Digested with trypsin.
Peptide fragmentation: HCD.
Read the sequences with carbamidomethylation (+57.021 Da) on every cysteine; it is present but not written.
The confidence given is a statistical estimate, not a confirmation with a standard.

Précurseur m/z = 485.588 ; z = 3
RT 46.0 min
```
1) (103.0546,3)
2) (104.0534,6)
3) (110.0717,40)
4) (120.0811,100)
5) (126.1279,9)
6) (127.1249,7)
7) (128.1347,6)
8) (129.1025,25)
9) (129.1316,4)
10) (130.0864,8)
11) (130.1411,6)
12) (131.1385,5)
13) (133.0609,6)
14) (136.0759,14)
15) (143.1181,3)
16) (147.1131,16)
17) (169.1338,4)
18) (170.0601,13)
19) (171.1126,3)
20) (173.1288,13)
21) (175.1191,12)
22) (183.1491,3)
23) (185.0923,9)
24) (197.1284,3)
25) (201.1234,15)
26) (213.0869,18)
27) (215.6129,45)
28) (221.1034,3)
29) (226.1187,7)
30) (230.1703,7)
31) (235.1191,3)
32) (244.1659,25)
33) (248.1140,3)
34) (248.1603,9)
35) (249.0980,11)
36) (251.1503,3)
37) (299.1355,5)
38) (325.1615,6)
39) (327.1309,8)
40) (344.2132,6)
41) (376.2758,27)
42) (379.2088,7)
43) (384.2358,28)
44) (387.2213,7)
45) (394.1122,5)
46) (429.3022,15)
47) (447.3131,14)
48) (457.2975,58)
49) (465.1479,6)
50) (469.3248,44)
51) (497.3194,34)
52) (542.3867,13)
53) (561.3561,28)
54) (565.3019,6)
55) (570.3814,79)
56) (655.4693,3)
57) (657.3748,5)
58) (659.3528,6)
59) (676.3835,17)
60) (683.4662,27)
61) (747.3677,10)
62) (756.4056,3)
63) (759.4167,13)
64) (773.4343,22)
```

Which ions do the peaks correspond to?
147.1131 → y1 +K
248.1603 → y2 +T
565.3019 → y5 +M[+15.9949]AV
384.2358 → b3 +RLN
497.3194 → b4 +I
759.4167 → b6 +FD
129.1025 → y1-H2O
130.0864 → y1-NH3
201.1234 → y4-NH3++
747.3677 → y7-CH4SO
469.3248 → a4
394.1122 → DMM[+15.9949] internal
465.1479 → DMM[+15.9949]A internal
104.0534 → immonium M
120.0811 → immonium F

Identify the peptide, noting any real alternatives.
RLNIFDMM[+15.9949]AVTK
Estimated probability: 95%
Lower-ranked matches: RLNIFDM[+15.9949]MAVTK (5%)
Same sequence; the site is what is uncertain.